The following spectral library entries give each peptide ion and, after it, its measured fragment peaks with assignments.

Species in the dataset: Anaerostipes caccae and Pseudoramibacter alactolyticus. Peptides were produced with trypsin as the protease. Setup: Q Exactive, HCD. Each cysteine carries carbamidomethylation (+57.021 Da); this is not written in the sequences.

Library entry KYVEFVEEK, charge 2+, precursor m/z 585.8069
	84.045 10.9 <imm E-H2O>
	84.081 91.4 <imm K-NH3>
	86.097 65.5
	87.056 7.1
	101.071 13.7
	101.108 11.3 <a1>
	102.055 12.1 <imm E>
	110.072 19.0
	120.081 13.3 <imm F>
	129.102 100.0 <y1-H2O>
	130.086 17.8 <y1-NH3>
	136.076 29.2 <imm Y>
	143.118 24.0
	147.113 30.1 <y1>
	171.113 13.7
	175.119 16.4
	183.149 6.3
	197.129 7.2
	215.139 6.0
	228.134 6.4
	247.145 8.4
	258.145 17.3 <y2-H2O>
	276.155 11.5 <y2>
	287.136 12.5
	288.203 13.2
	314.170 7.2
	358.208 12.8
	376.186 8.6 <internal-VEF>
	387.187 6.0 <y3-H2O>
	405.198 8.5 <y3>
	504.268 6.4 <y4>
	533.233 12.4
	577.298 7.7 <parent-NH3^2>
	647.306 9.0
	651.335 8.6 <y5>
	718.345 9.0
	780.372 14.8 <y6>
	879.450 18.5 <y7>
	1042.506 18.3 <y8>
	1043.487 6.2
Probability: 99%

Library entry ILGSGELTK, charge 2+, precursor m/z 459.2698
	69.071 2.8
	70.066 5.5
	72.081 23.1
	74.061 2.1 <imm T>
	84.045 2.7 <imm E-H2O>
	84.081 9.3 <imm K-NH3>
	86.097 100.0 <imm L/I>
	87.056 2.1
	101.071 3.9
	120.081 6.0
	129.102 8.7 <y1-H2O>
	130.086 2.9 <y1-NH3>
	136.076 17.0
	147.113 7.0 <y1>
	152.071 8.3
	159.077 1.9 <internal-GE-CO>
	171.113 1.8 <internal-LG>
	173.129 2.0
	175.119 5.0
	177.102 3.2
	187.071 2.2 <internal-GE>
	199.181 31.4 <a2>
	227.175 6.6 <b2>
	235.143 3.9
	248.160 6.9 <y2>
	251.139 3.0
	288.203 4.5
	331.125 3.8 <internal-GSGE>
	361.244 3.0 <y3>
	450.660 2.1
	474.267 2.9
	527.245 2.0
	634.336 2.2 <y6>
	637.327 3.1
	638.336 5.5
	653.325 1.8
	654.331 5.5
	691.362 29.6 <y7>
	804.448 10.5 <y8>
	817.381 2.3
Probability: 99%

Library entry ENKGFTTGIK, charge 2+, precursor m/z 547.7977
	84.045 14.9 <imm E-H2O>
	84.081 50.0 <imm K-NH3>
	86.061 4.8
	86.097 50.2 <imm L/I>
	102.055 17.3 <a1>
	110.072 18.9
	120.081 7.4 <imm F>
	129.103 100.0 <y1-H2O>
	130.086 29.2 <y1-NH3>
	136.076 5.5
	143.118 5.9
	147.113 50.0 <y1>
	175.119 9.9
	186.088 6.5
	199.071 7.7
	200.140 7.0
	209.093 8.9
	226.082 8.9 <b2-H2O>
	226.119 23.0
	234.145 5.1
	244.094 4.5 <b2>
	244.166 5.7
	253.094 5.4
	317.217 10.8 <y3>
	337.151 8.9
	402.235 4.9
	418.265 8.9 <y4>
	426.252 12.5 <y8^2>
	483.272 7.6 <y9^2>
	484.327 9.9
	488.761 8.0
	519.315 9.6 <y5>
	530.278 16.0
	538.792 47.2 <parent-H2O^2>
	539.784 4.5
	558.268 5.1 <b5-H2O>
	666.382 11.6 <y6>
	723.404 62.3 <y7>
	851.499 14.8 <y8>
	857.520 4.9
Probability: 99%